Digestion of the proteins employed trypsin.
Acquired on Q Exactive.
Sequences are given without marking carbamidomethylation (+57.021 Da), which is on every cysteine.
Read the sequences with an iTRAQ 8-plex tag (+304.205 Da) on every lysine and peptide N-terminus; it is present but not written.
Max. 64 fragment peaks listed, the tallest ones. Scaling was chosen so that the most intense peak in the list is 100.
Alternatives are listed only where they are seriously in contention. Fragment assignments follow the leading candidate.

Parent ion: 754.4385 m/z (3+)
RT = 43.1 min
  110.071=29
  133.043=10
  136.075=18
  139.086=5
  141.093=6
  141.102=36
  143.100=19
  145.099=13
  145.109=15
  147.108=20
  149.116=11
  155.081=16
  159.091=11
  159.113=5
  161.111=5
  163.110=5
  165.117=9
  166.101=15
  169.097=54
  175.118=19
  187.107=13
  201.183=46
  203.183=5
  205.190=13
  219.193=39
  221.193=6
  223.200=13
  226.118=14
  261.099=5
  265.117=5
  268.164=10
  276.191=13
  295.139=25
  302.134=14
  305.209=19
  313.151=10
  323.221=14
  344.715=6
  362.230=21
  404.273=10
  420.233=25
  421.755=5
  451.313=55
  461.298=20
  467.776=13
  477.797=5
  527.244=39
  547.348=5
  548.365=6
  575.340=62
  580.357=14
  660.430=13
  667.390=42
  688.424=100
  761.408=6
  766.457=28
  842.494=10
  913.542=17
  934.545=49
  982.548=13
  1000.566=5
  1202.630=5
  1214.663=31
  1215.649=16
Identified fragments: y1 451.31 | y2 580.36 | y3 667.39 | y4 766.46 | y6 934.55 | y6++ 467.78 | b1 362.23 | b2 461.30 | b3 575.34 | b4 688.42 | b6 842.49 | b7 913.54 | b8 1000.57 | b10 1214.66 | b8-H2O 982.55 | a3 547.35 | a4 660.43 | int PA-CO 141.10 | int PG 155.08 | int SV-CO 159.11 | int PA 169.10 | int SV 187.11 | int PGA 226.12 | int LPG 268.16 | int SVD 302.13 | int PGAS 313.15 | int PGASVD 527.24 | intact tag 305.21
Best candidate: GVNLPGASVDLPAVSEK
Estimated probability: 99%
Modifications: only the fixed ones
Chemical formula: C86[13C]14H169N25[15N]2O31
Mass error: +2.1 ppm
Cleavages seen: 13 of 16
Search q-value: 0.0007
Stretches of unproven order: P5-G6, V9-D10, P12-A13